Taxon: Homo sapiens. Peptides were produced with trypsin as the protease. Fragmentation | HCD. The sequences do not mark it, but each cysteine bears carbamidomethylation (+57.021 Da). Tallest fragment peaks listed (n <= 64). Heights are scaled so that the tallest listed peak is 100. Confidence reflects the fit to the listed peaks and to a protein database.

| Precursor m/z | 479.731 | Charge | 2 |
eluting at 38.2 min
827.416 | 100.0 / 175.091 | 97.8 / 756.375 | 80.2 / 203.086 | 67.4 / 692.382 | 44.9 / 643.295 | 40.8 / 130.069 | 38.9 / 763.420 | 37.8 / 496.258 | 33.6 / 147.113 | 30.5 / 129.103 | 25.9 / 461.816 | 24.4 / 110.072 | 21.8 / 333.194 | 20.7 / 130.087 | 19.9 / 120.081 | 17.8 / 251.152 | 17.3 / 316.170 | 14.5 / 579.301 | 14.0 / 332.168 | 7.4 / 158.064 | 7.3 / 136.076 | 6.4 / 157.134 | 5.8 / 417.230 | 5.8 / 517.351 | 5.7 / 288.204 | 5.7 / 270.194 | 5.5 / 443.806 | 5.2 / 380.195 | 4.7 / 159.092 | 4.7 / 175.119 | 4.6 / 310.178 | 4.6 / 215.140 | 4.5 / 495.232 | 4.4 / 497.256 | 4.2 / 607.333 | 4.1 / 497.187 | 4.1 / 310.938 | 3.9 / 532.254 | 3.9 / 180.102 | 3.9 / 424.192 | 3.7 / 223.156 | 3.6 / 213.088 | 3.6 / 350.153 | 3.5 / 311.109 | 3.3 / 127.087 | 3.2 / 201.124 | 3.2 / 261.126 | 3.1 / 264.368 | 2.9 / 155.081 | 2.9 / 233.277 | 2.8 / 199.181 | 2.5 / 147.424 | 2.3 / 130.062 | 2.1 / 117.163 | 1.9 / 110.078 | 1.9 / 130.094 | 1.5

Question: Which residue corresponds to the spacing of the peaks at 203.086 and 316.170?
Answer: The two peaks differ by 113.084; this matches leucine or isoleucine (L/I), residue mass 113.084.

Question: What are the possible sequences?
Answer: MAIM(ox)YWK
Confidence in the match: 0.99

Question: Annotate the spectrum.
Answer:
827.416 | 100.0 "y6" / 175.091 | 97.8 "a2" / 756.375 | 80.2 "y5" / 203.086 | 67.4 "b2" / 692.382 | 44.9 "y5-CH4SO" / 643.295 | 40.8 "y4" / 130.069 | 38.9 "?" / 763.420 | 37.8 "y6-CH4SO" / 496.258 | 33.6 "y3" / 147.113 | 30.5 "y1" / 129.103 | 25.9 "y1-H2O" / 461.816 | 24.4 "?" / 110.072 | 21.8 "?" / 333.194 | 20.7 "y2" / 130.087 | 19.9 "y1-NH3" / 120.081 | 17.8 "?" / 251.152 | 17.3 "?" / 316.170 | 14.5 "b3" / 579.301 | 14.0 "?" / 332.168 | 7.4 "internal-AIM(ox)" / 158.064 | 7.3 "?" / 136.076 | 6.4 "imm Y" / 157.134 | 5.8 "?" / 417.230 | 5.8 "?" / 517.351 | 5.7 "?" / 288.204 | 5.7 "?" / 270.194 | 5.5 "?" / 443.806 | 5.2 "?" / 380.195 | 4.7 "?" / 159.092 | 4.7 "imm W" / 175.119 | 4.6 "?" / 310.178 | 4.6 "?" / 215.140 | 4.5 "?" / 495.232 | 4.4 "internal-AIM(ox)Y" / 497.256 | 4.2 "?" / 607.333 | 4.1 "?" / 497.187 | 4.1 "internal-M(ox)YW" / 310.938 | 3.9 "?" / 532.254 | 3.9 "?" / 180.102 | 3.9 "?" / 424.192 | 3.7 "internal-IM(ox)Y" / 223.156 | 3.6 "?" / 213.088 | 3.6 "?" / 350.153 | 3.5 "internal-YW" / 311.109 | 3.3 "internal-M(ox)Y" / 127.087 | 3.2 "?" / 201.124 | 3.2 "?" / 261.126 | 3.1 "internal-IM(ox)" / 264.368 | 2.9 "?" / 155.081 | 2.9 "?" / 233.277 | 2.8 "?" / 199.181 | 2.5 "?" / 147.424 | 2.3 "?" / 130.062 | 2.1 "?" / 117.163 | 1.9 "?" / 110.078 | 1.9 "?" / 130.094 | 1.5 "?"

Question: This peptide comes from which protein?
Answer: Mediator of RNA polymerase II transcription subunit 1 (MED1, Q15648), residues 187 to 193.

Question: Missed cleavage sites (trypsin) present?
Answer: Count: 0.

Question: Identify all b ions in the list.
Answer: b2 and b3.

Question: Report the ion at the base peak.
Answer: The ion y6 accounts for m/z 827.416: the last 6 residues (AIMYWK), charge 1+.